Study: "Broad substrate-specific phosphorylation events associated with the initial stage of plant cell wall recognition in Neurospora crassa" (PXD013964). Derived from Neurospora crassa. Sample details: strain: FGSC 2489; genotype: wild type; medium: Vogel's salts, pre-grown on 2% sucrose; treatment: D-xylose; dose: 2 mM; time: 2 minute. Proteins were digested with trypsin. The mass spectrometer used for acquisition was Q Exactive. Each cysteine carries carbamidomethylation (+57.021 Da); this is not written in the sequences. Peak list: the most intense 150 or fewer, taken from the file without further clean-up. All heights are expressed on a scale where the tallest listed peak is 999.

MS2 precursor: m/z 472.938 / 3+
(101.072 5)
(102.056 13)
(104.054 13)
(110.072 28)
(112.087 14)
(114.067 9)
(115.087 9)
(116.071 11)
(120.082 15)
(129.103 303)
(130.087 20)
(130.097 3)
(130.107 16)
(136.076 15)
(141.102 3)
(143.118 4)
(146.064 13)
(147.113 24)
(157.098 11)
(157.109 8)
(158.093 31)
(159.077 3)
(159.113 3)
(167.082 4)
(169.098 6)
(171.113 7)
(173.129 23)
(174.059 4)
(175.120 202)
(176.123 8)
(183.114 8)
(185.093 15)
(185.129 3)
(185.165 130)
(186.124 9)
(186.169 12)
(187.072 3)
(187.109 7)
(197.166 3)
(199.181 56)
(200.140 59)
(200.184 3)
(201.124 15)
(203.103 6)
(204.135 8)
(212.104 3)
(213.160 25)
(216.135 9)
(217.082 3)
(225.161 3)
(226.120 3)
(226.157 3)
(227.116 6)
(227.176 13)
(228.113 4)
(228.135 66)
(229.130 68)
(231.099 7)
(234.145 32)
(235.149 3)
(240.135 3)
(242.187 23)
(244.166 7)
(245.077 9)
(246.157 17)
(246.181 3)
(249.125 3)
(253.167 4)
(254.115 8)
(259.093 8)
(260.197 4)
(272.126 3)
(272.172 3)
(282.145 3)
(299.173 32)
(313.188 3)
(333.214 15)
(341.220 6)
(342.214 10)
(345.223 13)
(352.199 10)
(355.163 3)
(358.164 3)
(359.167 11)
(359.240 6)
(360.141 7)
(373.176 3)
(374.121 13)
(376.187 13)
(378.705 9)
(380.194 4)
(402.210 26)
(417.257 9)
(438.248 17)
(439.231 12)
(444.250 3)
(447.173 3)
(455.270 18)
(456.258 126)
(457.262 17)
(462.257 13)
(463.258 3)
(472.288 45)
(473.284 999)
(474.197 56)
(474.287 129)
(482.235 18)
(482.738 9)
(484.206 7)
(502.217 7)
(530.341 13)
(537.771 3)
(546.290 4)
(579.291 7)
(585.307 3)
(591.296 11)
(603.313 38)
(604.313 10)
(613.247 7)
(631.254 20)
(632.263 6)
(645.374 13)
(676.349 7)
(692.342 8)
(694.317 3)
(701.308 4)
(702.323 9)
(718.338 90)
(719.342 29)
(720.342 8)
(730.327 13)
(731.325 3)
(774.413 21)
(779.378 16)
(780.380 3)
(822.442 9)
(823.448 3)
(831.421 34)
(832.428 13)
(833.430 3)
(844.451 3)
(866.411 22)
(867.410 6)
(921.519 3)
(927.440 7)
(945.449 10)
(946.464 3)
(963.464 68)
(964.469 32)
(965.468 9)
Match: LVLKPSSTEEVSK (0.99)
Mods: none | Chemical formula: C62H109N15O22 | Backbone bonds with an ion: 10 of 12 | From protein: D-lactate dehydrogenase (cytochrome) (NCU06441, Q7RYX6) | Residues whose order the peaks leave open: L1-V2, L3-K4
Fragment matches:
Imm-E 102.056
y1-18 129.103
y1-17 130.087
y1-18 iso1 130.107
y1 147.113
a2 185.165
a2 iso1 186.169
b2 213.160
y2-18 216.135
y2 234.145
y2 iso1 235.149
y3 333.214
y4-18 444.250
y4 462.257
y4 iso1 463.258
y9^2 482.235
y9^2 iso1 482.738
y10-17^2 537.771
y5 591.296
y6 692.342
y7 779.378
y7 iso1 780.380
y8 866.411
y8 iso1 867.410
y9-18 945.449
y9 963.464
y9 iso1 964.469
y9 iso2 965.468